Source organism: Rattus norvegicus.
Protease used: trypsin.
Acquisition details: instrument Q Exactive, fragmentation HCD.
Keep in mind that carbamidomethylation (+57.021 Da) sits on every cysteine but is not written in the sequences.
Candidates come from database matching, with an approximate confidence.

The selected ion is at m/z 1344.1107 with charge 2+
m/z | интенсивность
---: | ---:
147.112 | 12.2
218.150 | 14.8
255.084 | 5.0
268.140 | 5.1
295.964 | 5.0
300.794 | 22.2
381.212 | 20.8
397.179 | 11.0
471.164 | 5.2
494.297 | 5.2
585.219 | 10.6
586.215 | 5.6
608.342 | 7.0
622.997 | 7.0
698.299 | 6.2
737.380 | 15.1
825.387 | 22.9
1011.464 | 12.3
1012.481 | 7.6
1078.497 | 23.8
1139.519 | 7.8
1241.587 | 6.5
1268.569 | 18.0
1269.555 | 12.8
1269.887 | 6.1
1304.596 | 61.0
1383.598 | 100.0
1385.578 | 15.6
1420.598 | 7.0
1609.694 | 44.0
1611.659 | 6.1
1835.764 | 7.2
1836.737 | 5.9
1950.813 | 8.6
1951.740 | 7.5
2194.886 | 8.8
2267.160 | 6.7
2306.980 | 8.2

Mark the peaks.
- y1, 147.112
- y2, 218.150
- y3, 381.212
- y4, 494.297
- y5, 608.342
- y6, 737.380
- y9, 1078.497
- y11, 1304.596
- b2, 268.140
- b3, 397.179
- b7, 825.387
- b8, 1011.464
- b9, 1139.519
- b10, 1268.569
- b11, 1383.598
- b13, 1609.694
- b15, 1835.764
- b16, 1950.813
- b19, 2306.980
- internal PEDENL, 698.299

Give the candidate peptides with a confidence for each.
1) (-17.03)-QREPTMVWQEDPEPEDENLYAK	90%

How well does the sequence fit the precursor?
Error in ppm: +7.9 (calculated m/z 1344.1001).